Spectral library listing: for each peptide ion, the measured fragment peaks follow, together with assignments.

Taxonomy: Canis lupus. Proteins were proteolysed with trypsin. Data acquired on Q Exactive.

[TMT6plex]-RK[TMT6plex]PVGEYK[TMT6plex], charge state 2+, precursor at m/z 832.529
138.0553/9
155.1268/6
156.1234/8
157.1335/8
158.1297/4
168.0656/3
173.1500/8
175.1568/6
186.1529/3
204.0865/4
230.1707/68 whole tag
239.0947/3
248.1806/4
301.2090/3
313.2432/3
344.2485/17
355.0713/5
376.2769/21 y1
386.2726/13 b1
391.7072/3
532.2794/3
539.3391/24 y2
563.3615/9 b6^2
639.8977/3 y7^2
644.8837/3 b7^2
653.8987/12
715.5358/7 a2
725.4039/8 y4
726.5043/10 b2-NH3
732.3533/12
743.5259/8 b2
745.4516/7
753.4628/3
753.9678/9
754.4594/14
754.9731/16
755.9644/3
797.4952/3
802.5138/8
811.5177/15
815.5201/4
823.5215/21 prec-H2O^2
824.0177/100 prec-NH3^2
911.6505/4
921.5248/22 y6
1108.6820/5 b6-NH3
1125.7145/12 b6
1260.7706/5 y7-H2O
1278.7731/9 y7
1288.7686/6 b7
1306.8015/16
1307.0594/5
1307.7773/8
1434.8813/10
1488.8887/9
1489.8984/21
1491.9042/19
1493.8628/5
1505.9166/21
1506.9236/61
1507.5515/4
1507.9263/68
1508.9276/72
1596.5172/4
Estimated confidence: 0.95

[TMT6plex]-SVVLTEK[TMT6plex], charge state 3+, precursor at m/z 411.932
102.0549/9 immonium E
110.0713/4
120.0808/2
136.0756/1
140.0708/3
142.1228/2
152.1070/3
158.6132/2
168.0656/2
173.1494/2
175.1193/1
175.1561/2
185.0921/3
185.6362/2
187.1439/3 internal LT-CO
188.1599/1
194.6421/2
197.1284/3 internal LT-H2O
203.1025/11 internal TE-CO
213.0868/3 internal TE-H2O
215.1392/2 internal LT
230.1704/31 whole tag
231.0975/4 internal TE
244.1573/8 y2-H2O^2
248.1808/5
264.1551/4
289.2078/4 a1
299.1917/2
303.6875/2 y3^2
317.2026/30 b1
331.2545/1
351.2237/2 y4-H2O^2
359.2480/1 y1-NH3
365.2386/1
375.2730/2
376.2759/67 y1
386.2601/2
388.2758/23 a2
398.2614/5 b2-H2O
399.9241/3
405.9284/6 prec-H2O^3
406.7582/2
415.2758/4
416.2707/94 b2
487.3006/5
487.3444/12 a3
504.3133/1
505.3184/48 y2
514.3431/3
515.3394/100 b3
544.3260/1
562.3386/2
570.3433/1
588.3561/4 y3-H2O
600.4285/2 a4
605.3644/2
606.3660/43 y3
616.3498/5
628.4234/21 b4
666.4244/1
701.4409/5 y4-H2O
711.4604/4 b5-H2O
719.4519/4 y4
729.4671/2 b5
Estimated confidence: 0.99